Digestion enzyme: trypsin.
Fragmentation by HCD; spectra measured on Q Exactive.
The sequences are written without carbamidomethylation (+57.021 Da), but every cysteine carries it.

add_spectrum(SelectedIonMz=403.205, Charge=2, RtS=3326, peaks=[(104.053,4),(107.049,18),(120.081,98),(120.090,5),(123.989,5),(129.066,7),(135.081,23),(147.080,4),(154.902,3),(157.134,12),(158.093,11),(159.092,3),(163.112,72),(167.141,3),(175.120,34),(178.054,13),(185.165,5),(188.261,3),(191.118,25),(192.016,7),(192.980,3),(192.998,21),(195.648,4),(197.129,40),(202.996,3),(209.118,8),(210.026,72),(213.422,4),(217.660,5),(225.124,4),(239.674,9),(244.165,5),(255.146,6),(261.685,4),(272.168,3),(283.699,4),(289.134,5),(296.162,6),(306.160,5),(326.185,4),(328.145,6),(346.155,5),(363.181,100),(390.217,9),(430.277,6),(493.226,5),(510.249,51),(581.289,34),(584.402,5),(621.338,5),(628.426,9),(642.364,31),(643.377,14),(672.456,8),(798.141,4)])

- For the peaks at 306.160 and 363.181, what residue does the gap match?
  The interval measures 57.021 and matches glycine (G), residue mass 57.021.

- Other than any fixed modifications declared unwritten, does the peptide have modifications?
  Yes, the following: cyclisation to pyroglutamate on the N-terminus.

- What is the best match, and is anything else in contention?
  [Gln->pyro-Glu]-QIAFGMR
Probability: 99%

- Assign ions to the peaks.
  175.120: y1, 306.160: y2, 363.181: y3, 510.249: y4, 581.289: y5, 225.124: b2, 296.162: b3, 158.093: y1-NH3, 289.134: y2-NH3, 346.155: y3-NH3, 493.226: y4-NH3, 197.129: a2, 104.053: immonium M, 120.081: immonium F

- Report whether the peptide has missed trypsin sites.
  The peptide contains none.

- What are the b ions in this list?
  b2 and b3.

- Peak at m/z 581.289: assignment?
  The peak at m/z 581.289 is y5: the last 5 residues (AFGMR), charge 1+.